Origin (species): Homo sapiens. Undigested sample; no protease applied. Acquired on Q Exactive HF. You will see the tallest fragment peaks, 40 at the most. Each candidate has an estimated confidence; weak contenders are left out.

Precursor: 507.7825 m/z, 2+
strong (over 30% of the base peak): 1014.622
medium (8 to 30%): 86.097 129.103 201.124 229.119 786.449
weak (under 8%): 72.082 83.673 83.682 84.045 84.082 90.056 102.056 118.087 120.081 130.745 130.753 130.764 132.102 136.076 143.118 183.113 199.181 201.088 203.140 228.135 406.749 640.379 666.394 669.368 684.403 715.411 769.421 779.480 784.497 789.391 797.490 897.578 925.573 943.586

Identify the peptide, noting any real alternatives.
1) DIAERIAQV - 99%

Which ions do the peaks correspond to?
- 72.08: V immonium
- 84.05: E-H2O immonium
- 86.10: L/I immonium
- 102.06: E immonium
- 118.09: y1
- 201.12: a2
- 228.14: y2-H2O
- 229.12: b2
- 715.41: y6
- 769.42: b7
- 786.45: y7